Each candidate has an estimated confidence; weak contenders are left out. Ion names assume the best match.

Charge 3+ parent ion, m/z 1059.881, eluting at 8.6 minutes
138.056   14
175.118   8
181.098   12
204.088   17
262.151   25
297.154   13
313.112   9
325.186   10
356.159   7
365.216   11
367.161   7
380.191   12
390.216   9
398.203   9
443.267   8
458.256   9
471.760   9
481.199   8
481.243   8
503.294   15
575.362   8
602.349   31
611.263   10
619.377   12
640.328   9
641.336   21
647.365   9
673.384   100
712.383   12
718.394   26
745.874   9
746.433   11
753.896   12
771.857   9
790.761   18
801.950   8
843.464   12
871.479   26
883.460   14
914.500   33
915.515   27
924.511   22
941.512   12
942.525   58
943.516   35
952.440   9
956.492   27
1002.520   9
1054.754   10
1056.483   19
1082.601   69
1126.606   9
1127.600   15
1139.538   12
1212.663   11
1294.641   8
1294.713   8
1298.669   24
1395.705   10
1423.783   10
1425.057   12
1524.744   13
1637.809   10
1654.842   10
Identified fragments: y1 175.118; y2 262.151; PAQ internal 297.154; PAPV internal 365.216; y3 390.216; PAQT internal 398.203; PSPAQ internal 481.243; y4 503.294; b3 602.349; PAQTLE internal 640.328; y12-NH3²⁺ 641.336; b4 673.384; y6 718.394; b6 871.479; y8 914.500; b7-H2O 924.511; b7 942.525; y10 1082.601; b9 1126.606; b11 1294.713; y12 1298.669; y13-NH3 1395.705; y14-NH3 1524.744; y15-NH3 1637.809; y15 1654.842
First choice: [TMTpro]-PAEAPTAPSPAQTLENSEPAPVSQLQSR
Assignment confidence: 99%
Close rivals: none
Mods: a TMTpro tag on the N-terminus
Chemical formula: C130[13C]7H222N36[15N]2O48
Cleavages seen: 15 of 27
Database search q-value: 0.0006
From protein: Septin-9 (SEPTIN9, Q9UHD8)
Position in protein: 195-222
Species: Homo sapiens
Measured neutral mass: 3176.621 Da
Order not fixed by the main ion series: P1-E3, P5-T6, P8-S9, P10-A11, Q12-T13, L14-N16, S17-E18, P19-A20, P21-V22, S23-Q24

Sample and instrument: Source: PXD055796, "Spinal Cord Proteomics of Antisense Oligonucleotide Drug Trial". Sample species: Homo sapiens. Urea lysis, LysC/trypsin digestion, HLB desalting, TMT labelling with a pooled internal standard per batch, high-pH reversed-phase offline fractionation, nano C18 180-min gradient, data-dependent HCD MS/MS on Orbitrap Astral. Sample details: run type: fraction series; material: spinal cord tissue; extract: high-pH reversed-phase peptide fraction; fraction: 54. Cleaved with trypsin. Instrument and fragmentation method: Orbitrap Astral, HCD.